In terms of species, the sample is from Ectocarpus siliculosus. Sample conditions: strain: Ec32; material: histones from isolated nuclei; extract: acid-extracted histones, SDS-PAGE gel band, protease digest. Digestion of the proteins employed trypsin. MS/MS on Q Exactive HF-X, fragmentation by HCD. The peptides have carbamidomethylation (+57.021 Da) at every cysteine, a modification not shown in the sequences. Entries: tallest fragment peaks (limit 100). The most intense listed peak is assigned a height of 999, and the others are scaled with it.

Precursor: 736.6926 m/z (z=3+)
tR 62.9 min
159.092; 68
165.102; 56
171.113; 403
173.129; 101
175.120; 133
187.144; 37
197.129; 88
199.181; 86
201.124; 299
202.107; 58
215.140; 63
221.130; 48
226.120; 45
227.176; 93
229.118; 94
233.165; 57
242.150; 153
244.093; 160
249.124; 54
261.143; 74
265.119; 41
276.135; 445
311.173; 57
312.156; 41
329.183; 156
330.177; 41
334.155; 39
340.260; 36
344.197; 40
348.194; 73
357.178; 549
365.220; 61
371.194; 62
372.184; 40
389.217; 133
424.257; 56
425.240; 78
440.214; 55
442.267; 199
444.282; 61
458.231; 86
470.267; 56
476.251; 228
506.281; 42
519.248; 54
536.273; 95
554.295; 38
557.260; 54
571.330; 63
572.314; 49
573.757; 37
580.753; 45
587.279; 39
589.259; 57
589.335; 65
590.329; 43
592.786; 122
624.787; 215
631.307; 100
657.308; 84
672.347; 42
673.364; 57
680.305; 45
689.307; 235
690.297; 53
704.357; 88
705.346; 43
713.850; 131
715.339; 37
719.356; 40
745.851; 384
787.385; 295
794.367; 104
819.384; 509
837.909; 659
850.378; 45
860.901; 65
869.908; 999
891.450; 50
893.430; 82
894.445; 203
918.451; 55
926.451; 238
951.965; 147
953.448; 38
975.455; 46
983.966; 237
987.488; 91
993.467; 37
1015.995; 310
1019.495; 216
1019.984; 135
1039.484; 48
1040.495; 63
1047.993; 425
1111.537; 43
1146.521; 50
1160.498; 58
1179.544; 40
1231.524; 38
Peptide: IGADITFLEAPQSEEEM[+15.9949]RR
Posterior probability: 0.99
Modifications: oxidation on M17
Molecular formula: C93H150N26O34S
Share of listed intensity explained: 63%
Backbone bonds with an ion: 10 of 18
Protein: Carboxyvinyl-carboxyphosphonate phosphorylmutase (Esi_0003_0046, D7FVV1)
Organism: Ectocarpus siliculosus
Order taken from the database: A10-R18
Ion assignments:
m/z 175.12: y1
m/z 624.79: y10++
m/z 689.31: y11++
m/z 745.85: y12++
m/z 819.38: y13++
m/z 869.91: y14++
m/z 926.45: y15++
m/z 983.97: y16++
m/z 1047.99: y18++
m/z 171.11: b2
m/z 242.15: b3
m/z 357.18: b4
m/z 470.27: b5
m/z 672.35: y5-CH4SO
m/z 1160.50: y9-NH3
m/z 580.75: y9-NH3++
m/z 592.79: y10-CH4SO++
m/z 657.31: y11-CH4SO++
m/z 680.31: y11-H2O++
m/z 713.85: y12-CH4SO++
m/z 787.39: y13-CH4SO++
m/z 837.91: y14-CH4SO++
m/z 860.90: y14-H2O++
m/z 951.97: y16-CH4SO++
m/z 975.46: y16-NH3++
m/z 1016.00: y18-CH4SO++
m/z 1039.48: y18-NH3++
m/z 329.18: a4
m/z 442.27: a5
m/z 187.14: int IT-CO
m/z 197.13: int IT-H2O
m/z 201.12: int DI-CO
m/z 215.14: int IT
m/z 221.13: int TF-CO
m/z 226.12: int PQ
m/z 229.12: int DI
m/z 244.09: int GAD
m/z 249.12: int TF